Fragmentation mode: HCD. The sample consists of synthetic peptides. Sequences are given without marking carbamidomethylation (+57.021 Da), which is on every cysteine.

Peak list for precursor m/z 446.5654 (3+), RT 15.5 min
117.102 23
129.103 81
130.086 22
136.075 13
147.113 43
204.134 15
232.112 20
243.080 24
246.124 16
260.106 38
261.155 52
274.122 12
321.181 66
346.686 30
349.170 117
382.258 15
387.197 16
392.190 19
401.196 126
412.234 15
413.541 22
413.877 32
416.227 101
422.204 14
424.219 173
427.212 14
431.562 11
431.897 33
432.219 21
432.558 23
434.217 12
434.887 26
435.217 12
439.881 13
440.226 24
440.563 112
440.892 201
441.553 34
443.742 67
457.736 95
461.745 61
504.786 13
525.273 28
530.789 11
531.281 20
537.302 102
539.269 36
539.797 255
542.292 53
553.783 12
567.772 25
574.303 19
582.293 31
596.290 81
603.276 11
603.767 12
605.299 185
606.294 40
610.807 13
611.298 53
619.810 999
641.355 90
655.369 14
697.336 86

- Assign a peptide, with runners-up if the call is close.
  #1 VCRPKCIYGGK | 99%

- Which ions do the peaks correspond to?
  - y1+, 147.113
- y2+, 204.134
- y3+, 261.155
- y4+, 424.219
- y5+, 537.302
- y6+, 697.336
- y6++, 349.170
- y8++, 461.745
- y9++, 539.797
- y10++, 619.810
- y10+++, 413.541
- b2+, 260.106
- b5+, 641.355
- b5++, 321.181
- b6++, 401.196
- b7++, 457.736
- b8++, 539.269
- b10++, 596.290
- y1-H2O+, 129.103
- y1-NH3+, 130.086
- y9-NH3++, 531.281
- y10-NH3++, 611.298
- b6-H2O++, 392.190
- a2+, 232.112
- precursor-H2O+++, 440.563
- precursor-NH3+++, 440.892
- int CI, 274.122
- int RPK, 382.258
- immonium Y, 136.075
- y10+++ 13C, 413.877